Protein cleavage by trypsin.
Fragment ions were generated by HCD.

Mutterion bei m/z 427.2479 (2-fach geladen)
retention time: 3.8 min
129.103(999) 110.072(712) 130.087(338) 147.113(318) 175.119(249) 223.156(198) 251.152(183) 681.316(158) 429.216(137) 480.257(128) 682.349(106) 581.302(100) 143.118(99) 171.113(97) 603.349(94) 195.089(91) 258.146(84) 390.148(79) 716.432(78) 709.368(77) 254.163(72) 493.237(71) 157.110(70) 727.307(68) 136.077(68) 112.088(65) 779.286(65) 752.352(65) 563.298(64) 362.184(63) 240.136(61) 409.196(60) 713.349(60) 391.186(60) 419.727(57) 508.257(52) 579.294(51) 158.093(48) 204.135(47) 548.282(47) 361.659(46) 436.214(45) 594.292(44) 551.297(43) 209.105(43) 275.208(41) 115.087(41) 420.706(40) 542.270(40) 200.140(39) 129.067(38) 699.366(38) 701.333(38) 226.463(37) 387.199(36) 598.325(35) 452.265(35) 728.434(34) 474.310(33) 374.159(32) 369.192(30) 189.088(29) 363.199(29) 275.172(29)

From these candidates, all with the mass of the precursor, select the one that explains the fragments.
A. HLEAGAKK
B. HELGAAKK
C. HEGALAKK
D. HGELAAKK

It is A, HLEAGAKK. Matched b and y ions per candidate: 8 for A, 6 for B, 5 for C and 6 for D.

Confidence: confident
Peaks accounted for: [(129.103, "y1-H2O+"), (110.072, "H immonium"), (130.087, "y1-NH3+"), (147.113, "y1+"), (223.156, "a2+"), (251.152, "b2+"), (480.257, "a5+"), (603.349, "y6+"), (716.432, "y7+"), (362.184, "b3-H2O+"), (508.257, "b5+"), (579.294, "b6+"), (551.297, "a6+"), (275.208, "y2+"), (474.310, "y5+")]